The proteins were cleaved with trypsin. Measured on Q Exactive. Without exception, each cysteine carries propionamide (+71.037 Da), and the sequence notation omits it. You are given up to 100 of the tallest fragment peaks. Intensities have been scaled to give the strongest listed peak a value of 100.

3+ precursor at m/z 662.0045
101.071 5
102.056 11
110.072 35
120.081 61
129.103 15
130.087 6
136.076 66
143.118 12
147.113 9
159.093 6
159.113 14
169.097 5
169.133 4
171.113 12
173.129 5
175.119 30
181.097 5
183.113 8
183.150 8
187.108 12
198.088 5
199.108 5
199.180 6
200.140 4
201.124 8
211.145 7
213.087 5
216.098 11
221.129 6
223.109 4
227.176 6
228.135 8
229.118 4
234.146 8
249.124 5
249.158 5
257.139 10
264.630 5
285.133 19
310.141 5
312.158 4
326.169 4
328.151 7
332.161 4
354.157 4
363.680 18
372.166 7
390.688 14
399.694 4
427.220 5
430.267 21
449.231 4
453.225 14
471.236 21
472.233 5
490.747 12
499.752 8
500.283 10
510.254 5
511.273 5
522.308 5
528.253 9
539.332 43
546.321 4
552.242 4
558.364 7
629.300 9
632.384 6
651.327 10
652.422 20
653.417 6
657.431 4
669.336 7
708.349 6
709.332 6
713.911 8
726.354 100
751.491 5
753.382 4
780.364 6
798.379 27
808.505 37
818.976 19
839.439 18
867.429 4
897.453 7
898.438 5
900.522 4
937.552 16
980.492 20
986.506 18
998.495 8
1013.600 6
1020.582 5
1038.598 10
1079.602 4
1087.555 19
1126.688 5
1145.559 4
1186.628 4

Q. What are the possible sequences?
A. HFSVPTEVTFLPTHTDR
P(correct): 0.99

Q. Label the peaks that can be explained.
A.
726.354,y6+
120.081,F immonium
110.072,H immonium
175.119,y1+
798.379,b7+
471.236,b4+
980.492,b9-H2O+
1087.555,y9+
285.133,b2+
839.439,y7+
986.506,y8+
363.680,y6++
453.225,b4-H2O+
390.688,b7-H2O++
171.113,int(PT-CO)
490.747,b9-H2O++
102.056,E immonium
257.139,a2+
651.327,b6-H2O+
629.300,y5+
528.253,y4+
201.124,int(VT)
998.495,b9+
183.150,int(LP-CO)
183.113,int(VT-H2O)
499.752,b9++
897.453,b8+
669.336,b6+
372.166,b3+
328.151,int(PTE)
211.145,int(LP)
780.364,b7-H2O+
221.129,int(TF-CO)
708.349,y6-H2O+
709.332,y6-NH3+
249.124,int(TF)
181.097,int(PT-H2O)
427.220,int(VPTE)
199.108,int(PT)
264.630,y4++
173.129,int(VT-CO)
310.141,int(PTE-H2O)
354.157,b3-H2O+
229.118,int(EV)
326.169,b6-H2O++
1145.559,b10+
552.242,int(PTHTD)
1186.628,y10+
399.694,b7++
449.231,b8++
Probable co-eluting peptide: VSYPIYHIENIVKPVSK, charge 3, m/z 662.71; its peaks: y1+ 147.113, b2+ 187.108, y2+ 234.146, y4+ 430.267, y5+ 558.364, y6+ 657.431, y9+ 1013.600, y10+ 1126.688